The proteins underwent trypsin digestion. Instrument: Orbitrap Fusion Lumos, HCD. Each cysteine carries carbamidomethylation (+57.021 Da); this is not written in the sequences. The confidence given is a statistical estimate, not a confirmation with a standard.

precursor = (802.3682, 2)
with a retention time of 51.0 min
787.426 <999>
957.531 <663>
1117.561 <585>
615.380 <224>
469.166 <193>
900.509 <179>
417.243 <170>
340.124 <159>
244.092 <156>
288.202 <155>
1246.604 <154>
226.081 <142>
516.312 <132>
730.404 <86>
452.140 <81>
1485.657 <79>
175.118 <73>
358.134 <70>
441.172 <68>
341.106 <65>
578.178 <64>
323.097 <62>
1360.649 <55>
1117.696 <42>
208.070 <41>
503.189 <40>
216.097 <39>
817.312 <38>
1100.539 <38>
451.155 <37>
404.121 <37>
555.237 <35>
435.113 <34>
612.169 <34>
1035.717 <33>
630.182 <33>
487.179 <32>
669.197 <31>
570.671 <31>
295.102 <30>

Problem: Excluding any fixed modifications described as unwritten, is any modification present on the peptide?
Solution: No, none to report.

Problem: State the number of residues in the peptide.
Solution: Its length is 14 residues.

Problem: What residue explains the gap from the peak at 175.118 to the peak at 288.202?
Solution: Peak-to-peak difference 113.084; matches leucine or isoleucine (L/I), residue mass 113.084.

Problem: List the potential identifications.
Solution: ENNECGIGDVVEIR
Confidence: 0.99
Alternatives: none found

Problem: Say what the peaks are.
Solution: 175.118 is y1, 216.097 is a2, 226.081 is b2-18, 244.092 is b2, 288.202 is y2, 340.124 is b3-18, 341.106 is b3-17, 358.134 is b3, 404.121 is NEC internal, 417.243 is y3, 469.166 is b4-18, 487.179 is b4, 516.312 is y4, 615.380 is y5, 630.182 is b5-17, 730.404 is y6, 787.426 is y7, 817.312 is b7, 900.509 is y8, 957.531 is y9, 1100.539 is y10-17, 1117.561 is y10, 1246.604 is y11, 1360.649 is y12